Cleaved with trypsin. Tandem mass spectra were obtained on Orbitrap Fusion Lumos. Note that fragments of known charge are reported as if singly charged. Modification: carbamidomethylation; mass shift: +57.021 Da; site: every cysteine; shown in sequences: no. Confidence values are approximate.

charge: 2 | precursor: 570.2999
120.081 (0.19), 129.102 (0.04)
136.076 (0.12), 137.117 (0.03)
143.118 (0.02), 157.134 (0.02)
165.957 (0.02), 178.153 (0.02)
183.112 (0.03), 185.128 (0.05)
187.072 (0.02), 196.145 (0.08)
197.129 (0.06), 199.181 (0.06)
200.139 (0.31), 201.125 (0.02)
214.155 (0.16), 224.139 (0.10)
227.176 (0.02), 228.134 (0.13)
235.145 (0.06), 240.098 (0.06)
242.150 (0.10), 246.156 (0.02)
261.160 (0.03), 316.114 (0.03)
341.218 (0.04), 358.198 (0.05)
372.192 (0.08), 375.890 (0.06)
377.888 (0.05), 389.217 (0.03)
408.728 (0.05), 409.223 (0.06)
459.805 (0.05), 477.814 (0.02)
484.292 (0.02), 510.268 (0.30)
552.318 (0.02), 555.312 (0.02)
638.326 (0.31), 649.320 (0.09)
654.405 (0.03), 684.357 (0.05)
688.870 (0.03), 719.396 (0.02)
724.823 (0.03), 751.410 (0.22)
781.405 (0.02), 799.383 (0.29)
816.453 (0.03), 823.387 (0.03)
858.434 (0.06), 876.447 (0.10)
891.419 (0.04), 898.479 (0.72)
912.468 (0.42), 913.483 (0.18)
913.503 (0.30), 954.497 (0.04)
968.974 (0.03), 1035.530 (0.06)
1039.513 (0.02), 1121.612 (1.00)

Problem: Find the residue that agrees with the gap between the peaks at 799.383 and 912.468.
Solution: Observed 113.085, residue mass 113.084, matched to leucine or isoleucine (L/I).

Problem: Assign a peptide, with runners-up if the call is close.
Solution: NLLDEELQR(+10) (confident, 99%)

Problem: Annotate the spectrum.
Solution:
- y7, 912.468
- a2, 200.139
- y6, 799.383
- b2, 228.134
- y1, 185.128
- y5, 684.357
- b3, 341.218
- y4, 555.312

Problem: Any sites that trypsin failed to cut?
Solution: No, none.

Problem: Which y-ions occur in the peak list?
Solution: y1, y4, y5, y6 and y7.

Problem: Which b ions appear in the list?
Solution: b2 and b3.

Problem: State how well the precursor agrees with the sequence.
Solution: The m/z calculates to 570.3002, so the error is -0.5 ppm.